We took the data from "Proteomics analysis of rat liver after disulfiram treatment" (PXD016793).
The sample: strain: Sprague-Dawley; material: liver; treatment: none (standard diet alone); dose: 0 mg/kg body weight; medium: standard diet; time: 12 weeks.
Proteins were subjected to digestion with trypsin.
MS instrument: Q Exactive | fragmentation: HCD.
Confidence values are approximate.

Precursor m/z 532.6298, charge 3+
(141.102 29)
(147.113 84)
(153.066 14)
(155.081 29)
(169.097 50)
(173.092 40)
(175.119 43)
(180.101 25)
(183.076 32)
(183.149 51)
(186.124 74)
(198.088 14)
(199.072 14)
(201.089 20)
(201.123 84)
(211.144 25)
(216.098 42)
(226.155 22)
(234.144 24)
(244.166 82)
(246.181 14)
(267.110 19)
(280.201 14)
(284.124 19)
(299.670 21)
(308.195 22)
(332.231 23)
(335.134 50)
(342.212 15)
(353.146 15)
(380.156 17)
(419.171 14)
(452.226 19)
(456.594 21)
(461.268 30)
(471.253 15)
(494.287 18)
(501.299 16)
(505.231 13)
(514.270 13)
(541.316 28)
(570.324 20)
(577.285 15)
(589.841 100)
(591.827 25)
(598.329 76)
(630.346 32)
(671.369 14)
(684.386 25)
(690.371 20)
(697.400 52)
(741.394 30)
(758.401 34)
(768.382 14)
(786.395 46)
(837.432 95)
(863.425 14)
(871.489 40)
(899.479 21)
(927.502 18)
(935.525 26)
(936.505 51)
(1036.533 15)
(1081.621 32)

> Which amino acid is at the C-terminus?
K, that is, lysine.

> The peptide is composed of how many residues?
14 residues in total.

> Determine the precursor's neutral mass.
The value is 1594.868 Da, the product of (m/z − 1.00728) and 3.

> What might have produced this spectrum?
DIK(+57.02)GVSEIVHEGKK (confidence 85%) or anything else (confidence 15%)

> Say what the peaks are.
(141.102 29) ?
(147.113 84) y1
(153.066 14) ?
(155.081 29) ?
(169.097 50) ?
(173.092 40) ?
(175.119 43) ?
(180.101 25) ?
(183.076 32) ?
(183.149 51) ?
(186.124 74) ?
(198.088 14) ?
(199.072 14) ?
(201.089 20) ?
(201.123 84) a2
(211.144 25) ?
(216.098 42) ?
(226.155 22) ?
(234.144 24) ?
(244.166 82) ?
(246.181 14) ?
(267.110 19) ?
(280.201 14) ?
(284.124 19) ?
(299.670 21) y5++
(308.195 22) ?
(332.231 23) y3
(335.134 50) ?
(342.212 15) internal-K(+57.02)GV
(353.146 15) ?
(380.156 17) ?
(419.171 14) ?
(452.226 19) internal-HEGK
(456.594 21) y12+++
(461.268 30) y4
(471.253 15) b4
(494.287 18) y13+++
(501.299 16) ?
(505.231 13) ?
(514.270 13) ?
(541.316 28) ?
(570.324 20) b5
(577.285 15) ?
(589.841 100) ?
(591.827 25) y11++
(598.329 76) y5
(630.346 32) ?
(671.369 14) ?
(684.386 25) y12++
(690.371 20) ?
(697.400 52) y6
(741.394 30) ?
(758.401 34) a7
(768.382 14) b7-H2O
(786.395 46) b7
(837.432 95) ?
(863.425 14) ?
(871.489 40) a8
(899.479 21) b8
(927.502 18) ?
(935.525 26) ?
(936.505 51) ?
(1036.533 15) ?
(1081.621 32) ?